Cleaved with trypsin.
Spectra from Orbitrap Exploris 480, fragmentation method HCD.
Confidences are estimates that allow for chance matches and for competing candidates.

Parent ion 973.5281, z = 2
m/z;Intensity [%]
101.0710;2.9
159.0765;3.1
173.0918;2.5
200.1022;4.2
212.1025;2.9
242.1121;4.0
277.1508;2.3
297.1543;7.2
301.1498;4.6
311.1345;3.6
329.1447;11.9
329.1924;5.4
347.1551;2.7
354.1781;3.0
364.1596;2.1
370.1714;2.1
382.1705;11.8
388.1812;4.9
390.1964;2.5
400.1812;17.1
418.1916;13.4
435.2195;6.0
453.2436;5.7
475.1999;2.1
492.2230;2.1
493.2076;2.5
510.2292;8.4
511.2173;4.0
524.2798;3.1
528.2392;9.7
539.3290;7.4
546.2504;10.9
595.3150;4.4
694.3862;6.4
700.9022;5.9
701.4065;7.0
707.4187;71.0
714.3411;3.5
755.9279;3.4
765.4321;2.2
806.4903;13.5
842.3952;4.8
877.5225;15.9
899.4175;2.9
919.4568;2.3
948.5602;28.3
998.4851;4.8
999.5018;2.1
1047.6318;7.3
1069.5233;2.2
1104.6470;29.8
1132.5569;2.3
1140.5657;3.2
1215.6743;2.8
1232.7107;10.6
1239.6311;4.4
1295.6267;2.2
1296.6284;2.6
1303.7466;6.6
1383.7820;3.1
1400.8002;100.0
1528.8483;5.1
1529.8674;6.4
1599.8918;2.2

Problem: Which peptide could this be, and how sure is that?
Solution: SASTAQPAQGVAAVPAPIGPR (99%)

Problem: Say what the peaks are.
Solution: 329.19 y3+, 539.33 y5+, 707.42 y7+, 806.49 y8+, 877.52 y9+, 948.56 y10+, 1047.63 y11+, 1104.65 y12+, 1232.71 y13+, 1303.75 y14+, 1400.80 y15+, 700.90 y15++, 1528.85 y16+, 1599.89 y17+, 159.08 b2+, 347.16 b4+, 418.19 b5+, 546.25 b6+, 714.34 b8+, 842.40 b9+, 899.42 b10+, 998.49 b11+, 1069.52 b12+, 1140.57 b13+, 1239.63 b14+, 1215.67 y13-NH3+, 1383.78 y15-NH3+, 329.14 b4-H2O+, 400.18 b5-H2O+, 528.24 b6-H2O+, 390.20 a5+, 173.09 TA internal, 200.10 AQ internal, 297.15 AQP internal, 301.15 TAQ internal, 354.18 PAQG internal, 388.18 STAQ internal, 453.24 PAQGV internal, 524.28 PAQGVA internal, 101.07 immonium Q, 701.41 y15++ iso1

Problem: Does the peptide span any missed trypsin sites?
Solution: Missed cleavages: none.

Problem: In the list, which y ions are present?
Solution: y3, y5, y7, y8, y9, y10, y11, y12, y13, y14, y15, y16 and y17.

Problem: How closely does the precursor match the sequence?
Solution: The m/z calculates to 973.5263, so the error is +1.8 ppm.

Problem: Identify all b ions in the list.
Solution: b2, b4, b5, b6, b8, b9, b10, b11, b12, b13 and b14.